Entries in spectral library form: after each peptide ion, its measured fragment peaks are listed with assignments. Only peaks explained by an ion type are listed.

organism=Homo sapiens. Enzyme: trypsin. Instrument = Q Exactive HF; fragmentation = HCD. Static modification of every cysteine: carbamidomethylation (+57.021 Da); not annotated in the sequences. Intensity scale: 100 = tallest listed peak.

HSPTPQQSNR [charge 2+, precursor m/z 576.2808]
110.072	57	Imm-H
171.113	2	int. PT-CO
175.119	4	y_1+
197.104	13	a_2+
199.107	2	int. PT
207.088	2	b_2-H2O+
225.098	81	b_2+
356.668	1	y_6-NH3++
365.188	8	y_6++
405.187	3	b_4-H2O+
406.703	1	y_7-H2O++
415.704	1	y_7++
423.198	3	b_4+
464.235	2	y_8++
498.750	1	y_9-H2O++
504.252	2	y_4+
507.753	3	y_9++
567.276	54	p-H2O++
729.364	20	y_6+
830.415	5	y_7+
909.445	3	y_8-H2O+
910.438	4	y_8-NH3+
927.464	100	y_8+
1014.497	20	y_9+
Reliability: confident

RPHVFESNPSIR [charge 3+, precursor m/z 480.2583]
102.055	13	Imm-E
110.072	25	Imm-H
120.081	65	Imm-F
157.109	5	y_1-H2O+
158.093	7	y_1-NH3+
173.128	9	int. SI-CO
175.119	97	y_1+
196.114	11	b_3++
201.123	4	int. SI
212.102	5	int. NP
219.151	4	int. VF-CO
228.135	4	y_4-NH3++
236.648	23	y_4++
237.135	10	b_2-NH3+
245.649	19	b_4++
247.144	8	int. VF
254.162	34	b_2+
277.117	6	int. FE
288.204	62	y_2+
319.184	11	b_5++
373.210	17	b_3-H2O+
375.236	19	y_3+
383.705	19	b_6++
391.220	62	b_3+
418.217	7	b_7-H2O++
427.217	6	b_7++
454.275	6	y_4-H2O+
455.262	9	y_4-NH3+
462.297	17	a_4+
472.289	100	y_4+
475.243	6	y_8++
490.291	49	b_4+
569.305	5	y_5-NH3+
586.335	16	y_5+
637.356	14	b_5+
656.342	5	y_6-NH3+
673.366	40	y_6+
766.406	14	b_6+
784.398	8	y_7-H2O+
785.382	10	y_7-NH3+
802.407	29	y_7+
835.419	11	b_7-H2O+
853.434	9	b_7+
949.474	32	y_8+
967.477	11	b_8+
1048.546	4	y_9+
Reliability: confident

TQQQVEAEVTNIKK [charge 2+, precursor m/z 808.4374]
129.102	29	y_1-H2O+
130.086	7	y_1-NH3+
147.113	17	y_1+
212.102	13	b_2-H2O+
216.098	6	int. TN
230.113	94	b_2+
257.124	37	int. QQ
275.209	27	y_2+
311.171	7	int. TNI-H2O
329.182	5	int. TNI
340.164	6	b_3-H2O+
341.145	8	b_3-NH3+
356.193	7	int. QQV
358.172	30	b_3+
388.288	6	y_3+
468.212	10	b_4-H2O+
469.203	6	b_4-NH3+
486.231	32	b_4+
502.333	12	y_4+
567.285	8	b_5-H2O+
568.272	10	b_5-NH3+
585.296	18	b_5+
603.382	29	y_5+
684.879	29	y_12-H2O++
685.374	59	y_12-NH3++
693.879	12	y_12++
702.456	22	y_6+
749.401	9	y_13-NH3++
767.355	6	b_7-H2O+
799.909	8	p-NH3++
800.405	10	p-NH3++ iso1
831.490	29	y_7+
902.529	47	y_8+
1013.548	12	y_9-H2O+
1031.576	100	y_9+
1130.641	72	y_10+
1240.684	11	y_11-H2O+
1241.675	20	y_11-NH3+
1258.707	41	y_11+
1369.741	25	y_12-NH3+
1386.765	39	y_12+
Reliability: confident